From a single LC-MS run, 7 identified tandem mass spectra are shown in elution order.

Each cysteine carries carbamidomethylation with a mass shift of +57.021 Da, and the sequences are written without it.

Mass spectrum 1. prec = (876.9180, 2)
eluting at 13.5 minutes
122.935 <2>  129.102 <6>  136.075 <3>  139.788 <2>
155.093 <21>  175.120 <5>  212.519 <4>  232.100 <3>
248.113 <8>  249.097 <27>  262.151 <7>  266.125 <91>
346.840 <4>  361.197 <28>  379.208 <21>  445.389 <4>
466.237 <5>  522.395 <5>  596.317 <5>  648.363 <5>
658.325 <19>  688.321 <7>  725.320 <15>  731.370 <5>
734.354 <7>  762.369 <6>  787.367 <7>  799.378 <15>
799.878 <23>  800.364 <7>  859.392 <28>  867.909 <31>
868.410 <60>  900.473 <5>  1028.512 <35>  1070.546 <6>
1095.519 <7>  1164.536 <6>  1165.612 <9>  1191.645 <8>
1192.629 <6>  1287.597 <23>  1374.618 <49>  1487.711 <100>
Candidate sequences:
1) HQLSGSDQLESTAHSR (confidence 0.99)
Calculated monoisotopic mass: 1751.8187 Da
Marked peaks:
1487.711 → y(14)
266.125 → b(2)
868.410 → precursor-NH3++
1374.618 → y(13)
1028.512 → y(9)
867.909 → precursor-H2O++
361.197 → b(3)-H2O
249.097 → b(2)-NH3
799.878 → y(15)-NH3++
1287.597 → y(12)
379.208 → b(3)
658.325 → y(6)
725.320 → b(7)
799.378 → y(15)-H2O++
248.113 → b(2)-H2O
262.151 → y(2)
1095.519 → b(10)
787.367 → y(7)
1164.536 → b(11)-H2O
466.237 → b(4)
175.120 → y(1)

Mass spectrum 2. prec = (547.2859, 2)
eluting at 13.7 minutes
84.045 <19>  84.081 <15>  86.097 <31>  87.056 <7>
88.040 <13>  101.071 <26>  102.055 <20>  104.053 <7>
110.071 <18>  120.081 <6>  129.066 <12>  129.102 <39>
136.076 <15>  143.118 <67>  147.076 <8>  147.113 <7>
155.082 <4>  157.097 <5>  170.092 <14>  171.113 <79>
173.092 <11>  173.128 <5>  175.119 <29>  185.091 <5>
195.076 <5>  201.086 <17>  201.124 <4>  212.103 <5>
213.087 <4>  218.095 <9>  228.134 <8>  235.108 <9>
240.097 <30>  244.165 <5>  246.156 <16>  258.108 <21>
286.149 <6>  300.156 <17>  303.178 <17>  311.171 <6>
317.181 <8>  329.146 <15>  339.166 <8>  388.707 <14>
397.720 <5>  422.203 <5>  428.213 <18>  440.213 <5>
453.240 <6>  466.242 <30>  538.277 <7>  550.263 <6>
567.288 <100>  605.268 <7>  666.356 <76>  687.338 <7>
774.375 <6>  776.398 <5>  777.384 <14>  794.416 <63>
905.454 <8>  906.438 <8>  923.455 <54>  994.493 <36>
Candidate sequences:
1) VAEQVTYQR (confidence 0.99)
Calculated monoisotopic mass: 1092.5564 Da
Marked peaks:
567.288 → y(4)
171.113 → b(2)
666.356 → y(5)
143.118 → a(2)
794.416 → y(6)
923.455 → y(7)
994.493 → y(8)
466.242 → y(3)
240.097 → internal EQ-H2O
175.119 → y(1)
101.071 → imm. Q
258.108 → internal EQ
102.055 → imm. E
84.045 → imm. E-H2O
428.213 → b(4)
303.178 → y(2)
201.086 → internal AE
300.156 → b(3)
136.076 → imm. Y
329.146 → internal AEQ
388.707 → y(6)-H2O++
777.384 → y(6)-NH3
173.092 → internal AE-CO
228.134 → internal QV
906.438 → y(7)-NH3
905.454 → y(7)-H2O
538.277 → precursor-H2O++
286.149 → y(2)-NH3
550.263 → y(4)-NH3
776.398 → y(6)-H2O
173.128 → internal VT-CO
201.124 → internal VT

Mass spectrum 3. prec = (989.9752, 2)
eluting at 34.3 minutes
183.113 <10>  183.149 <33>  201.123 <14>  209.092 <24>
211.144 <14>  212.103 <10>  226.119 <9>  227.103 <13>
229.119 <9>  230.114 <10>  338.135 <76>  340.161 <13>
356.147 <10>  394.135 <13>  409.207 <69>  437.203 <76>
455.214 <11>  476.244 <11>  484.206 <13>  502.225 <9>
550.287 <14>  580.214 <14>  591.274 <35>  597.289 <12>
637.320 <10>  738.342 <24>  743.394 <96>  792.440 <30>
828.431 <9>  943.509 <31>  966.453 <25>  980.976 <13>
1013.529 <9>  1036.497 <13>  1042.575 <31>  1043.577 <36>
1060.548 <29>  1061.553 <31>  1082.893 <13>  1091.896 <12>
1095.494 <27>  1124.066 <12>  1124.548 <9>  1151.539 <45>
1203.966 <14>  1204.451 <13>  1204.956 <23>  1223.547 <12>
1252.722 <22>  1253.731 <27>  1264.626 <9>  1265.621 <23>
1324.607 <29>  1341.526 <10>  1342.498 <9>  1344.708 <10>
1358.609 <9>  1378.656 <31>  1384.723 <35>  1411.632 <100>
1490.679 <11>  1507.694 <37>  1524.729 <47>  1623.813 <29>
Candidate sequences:
1) EPEVLSTQEDLFDQSNK (confidence 0.90)
Calculated monoisotopic mass: 1977.9167 Da
Marked peaks:
1411.632 → y(12)
338.135 → b(3)-H2O
437.203 → b(4)-H2O
1524.729 → y(13)
1507.694 → y(13)-NH3
591.274 → y(5)
1324.607 → y(11)
1095.494 → y(9)
966.453 → y(8)
209.092 → b(2)-H2O
738.342 → y(6)
550.287 → b(5)-H2O
201.123 → internal LS
227.103 → b(2)
1223.547 → y(10)
476.244 → y(4)
455.214 → b(4)
183.113 → internal LS-H2O
356.147 → b(3)
212.103 → internal TQ-H2O
637.320 → b(6)-H2O
230.114 → internal TQ
229.119 → internal EV

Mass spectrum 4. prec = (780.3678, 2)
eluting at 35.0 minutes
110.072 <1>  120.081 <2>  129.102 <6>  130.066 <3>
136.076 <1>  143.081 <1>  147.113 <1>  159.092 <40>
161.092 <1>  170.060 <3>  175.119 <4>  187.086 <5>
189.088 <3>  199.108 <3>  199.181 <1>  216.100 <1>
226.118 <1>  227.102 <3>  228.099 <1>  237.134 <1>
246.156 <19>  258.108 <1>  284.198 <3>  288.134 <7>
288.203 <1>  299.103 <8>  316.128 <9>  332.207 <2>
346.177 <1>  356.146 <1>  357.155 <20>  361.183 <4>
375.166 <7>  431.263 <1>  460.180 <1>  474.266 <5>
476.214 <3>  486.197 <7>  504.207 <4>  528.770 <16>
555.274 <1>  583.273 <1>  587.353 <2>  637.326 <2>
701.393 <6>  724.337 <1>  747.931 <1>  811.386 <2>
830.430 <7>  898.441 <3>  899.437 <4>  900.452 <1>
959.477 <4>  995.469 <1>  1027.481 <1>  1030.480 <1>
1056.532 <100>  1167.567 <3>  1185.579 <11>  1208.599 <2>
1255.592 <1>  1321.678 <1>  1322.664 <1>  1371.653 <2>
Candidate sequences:
1) STWEPEENILDAR (confidence 0.99)
Calculated monoisotopic mass: 1558.7264 Da
Marked peaks:
1056.532 → y(9)
159.092 → imm. W
357.155 → b(3)-H2O
246.156 → y(2)
528.770 → y(9)++
1185.579 → y(10)
316.128 → internal WE
288.134 → internal TW
486.197 → b(4)-H2O
375.166 → b(3)
830.430 → y(7)
701.393 → y(6)
474.266 → y(4)
504.207 → b(4)
361.183 → y(3)
959.477 → y(8)
175.119 → y(1)
1167.567 → y(10)-H2O
189.088 → b(2)
199.108 → internal EP-CO
476.214 → a(4)
227.102 → internal EP
587.353 → y(5)
1371.653 → y(11)
161.092 → a(2)
583.273 → internal PEENI
356.146 → internal EPE

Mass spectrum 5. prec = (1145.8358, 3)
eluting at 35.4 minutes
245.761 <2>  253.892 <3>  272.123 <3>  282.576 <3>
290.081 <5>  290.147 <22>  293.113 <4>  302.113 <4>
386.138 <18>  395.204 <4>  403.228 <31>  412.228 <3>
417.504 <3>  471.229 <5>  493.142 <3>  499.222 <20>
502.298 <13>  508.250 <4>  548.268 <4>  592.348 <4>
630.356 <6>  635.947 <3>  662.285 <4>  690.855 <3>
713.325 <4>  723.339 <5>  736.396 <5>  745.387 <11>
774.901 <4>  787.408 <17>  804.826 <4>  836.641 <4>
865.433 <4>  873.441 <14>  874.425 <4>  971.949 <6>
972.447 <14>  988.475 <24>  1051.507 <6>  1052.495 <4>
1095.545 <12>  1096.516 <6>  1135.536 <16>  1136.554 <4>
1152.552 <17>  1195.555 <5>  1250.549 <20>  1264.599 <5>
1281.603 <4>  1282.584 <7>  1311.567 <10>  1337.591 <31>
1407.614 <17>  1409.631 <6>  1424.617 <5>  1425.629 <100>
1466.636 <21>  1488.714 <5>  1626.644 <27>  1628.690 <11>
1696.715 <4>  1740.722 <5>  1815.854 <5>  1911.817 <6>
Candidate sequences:
1) LVPNPAQEDSNSDGVGDICESDFDQDQVIDR as its M+1 isotope (confidence 0.90)
Calculated monoisotopic mass: 3433.4852 Da
Marked peaks:
1425.629 → b(14) isotope
403.228 → y(3)
1337.591 → y(11)
1626.644 → y(13)
988.475 → y(8)
290.147 → y(2)
1466.636 → y(12)
1250.549 → y(10)
1407.614 → b(14)-NH3
1135.536 → y(9)
873.441 → y(7)
502.298 → y(4)
745.387 → y(6)
1911.817 → y(16)
630.356 → y(5)
1051.507 → b(10)
290.081 → internal CE
1424.617 → b(14)
804.826 → y(13)-H2O++
508.250 → internal PNPAQ
592.348 → b(6)
272.123 → internal DGV

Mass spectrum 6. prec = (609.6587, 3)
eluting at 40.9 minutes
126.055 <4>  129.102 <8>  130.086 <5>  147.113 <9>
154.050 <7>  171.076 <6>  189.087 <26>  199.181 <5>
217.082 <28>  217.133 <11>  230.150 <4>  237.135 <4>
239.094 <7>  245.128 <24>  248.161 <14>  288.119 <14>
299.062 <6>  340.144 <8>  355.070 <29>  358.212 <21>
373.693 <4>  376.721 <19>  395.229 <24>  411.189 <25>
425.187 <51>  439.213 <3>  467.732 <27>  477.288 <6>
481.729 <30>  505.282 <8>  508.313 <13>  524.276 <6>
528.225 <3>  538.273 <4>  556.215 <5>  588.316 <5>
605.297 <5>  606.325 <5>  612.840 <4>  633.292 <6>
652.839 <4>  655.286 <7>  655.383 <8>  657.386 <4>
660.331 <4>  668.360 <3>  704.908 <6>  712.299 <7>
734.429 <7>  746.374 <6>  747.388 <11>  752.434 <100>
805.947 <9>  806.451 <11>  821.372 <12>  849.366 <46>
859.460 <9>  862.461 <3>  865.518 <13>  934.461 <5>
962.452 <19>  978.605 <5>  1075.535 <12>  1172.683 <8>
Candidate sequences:
1) SEAMHVGHLIPFIFTK (confidence 0.99)
Calculated monoisotopic mass: 1825.9549 Da
Marked peaks:
752.434 → y(6)
425.187 → b(8)++
849.366 → b(8)
481.729 → b(9)++
217.082 → b(2)
189.087 → a(2)
395.229 → y(3)
245.128 → internal PF
358.212 → internal IPF
962.452 → b(9)
376.721 → y(6)++
288.119 → b(3)
248.161 → y(2)
508.313 → y(4)
865.518 → y(7)
821.372 → a(8)
1075.535 → b(10)
806.451 → y(14)++ isotope
217.133 → internal PF-CO
147.113 → y(1)
805.947 → y(14)++
340.144 → internal AMH
505.282 → internal PFIF
1172.683 → y(10)
129.102 → y(1)-H2O
655.383 → y(5)
734.429 → y(6)-H2O
655.286 → b(6)
704.908 → y(12)++
556.215 → b(5)
130.086 → y(1)-NH3
934.461 → a(9)
978.605 → y(8)
606.325 → internal PFIFT
660.331 → b(12)++
230.150 → y(2)-H2O
237.135 → internal HV
538.273 → b(10)++
439.213 → internal AMHV
528.225 → a(5)

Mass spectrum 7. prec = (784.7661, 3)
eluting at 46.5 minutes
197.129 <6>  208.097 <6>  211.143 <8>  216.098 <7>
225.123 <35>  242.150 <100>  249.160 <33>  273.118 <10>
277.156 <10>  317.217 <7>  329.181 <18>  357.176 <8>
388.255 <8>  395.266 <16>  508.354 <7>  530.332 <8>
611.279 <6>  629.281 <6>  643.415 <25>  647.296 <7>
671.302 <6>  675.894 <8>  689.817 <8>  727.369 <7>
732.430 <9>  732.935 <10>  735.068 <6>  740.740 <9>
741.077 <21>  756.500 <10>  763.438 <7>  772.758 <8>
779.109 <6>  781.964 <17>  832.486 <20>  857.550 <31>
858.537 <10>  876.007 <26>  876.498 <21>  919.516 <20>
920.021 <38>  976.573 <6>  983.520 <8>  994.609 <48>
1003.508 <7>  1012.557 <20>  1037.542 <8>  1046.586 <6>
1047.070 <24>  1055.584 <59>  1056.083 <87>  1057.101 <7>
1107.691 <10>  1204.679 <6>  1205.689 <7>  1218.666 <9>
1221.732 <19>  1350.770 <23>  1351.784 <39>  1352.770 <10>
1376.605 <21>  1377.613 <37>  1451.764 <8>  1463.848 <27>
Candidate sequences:
1) IQSGQ[Deamidated]SSTVIENIHTIIAAAAVK (confidence 0.85)
2) IQSGQSSTVIENIHTIIAAAAVK as its M+1 isotope (confidence 0.15)
A deamidated peptide is hard to tell from a heavier isotope of the unmodified one.
Calculated monoisotopic mass: 2351.2696 Da
Marked peaks under the best match:
242.150 → b(2)
1056.083 → y(21)++
994.609 → y(10)
920.021 → y(18)++ isotope
225.123 → b(2)-NH3
857.550 → y(9)
1463.848 → y(14)
876.007 → y(17)++
643.415 → y(7)
1047.070 → y(21)-H2O++
1350.770 → y(13)
832.486 → y(16)++
919.516 → y(18)++
1012.557 → y(20)++
1221.732 → y(12)
329.181 → b(3)
781.964 → y(15)++
273.118 → internal QSG
732.935 → y(14)++ isotope
756.500 → y(8)
1107.691 → y(11)
732.430 → y(14)++
388.255 → y(4)
357.176 → internal IEN
675.894 → y(13)++
530.332 → y(6)
216.098 → internal QS
317.217 → y(3)
671.302 → b(7)-H2O

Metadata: In terms of species, the sample is from Homo sapiens. Sample conditions: run type: fraction series; strain: Hep3B; material: cells; health: hepatocellular carcinoma; method: Q Exactive, data-dependent LC-MS/MS; fraction: fraction 20. How were the ions fragmented? By HCD.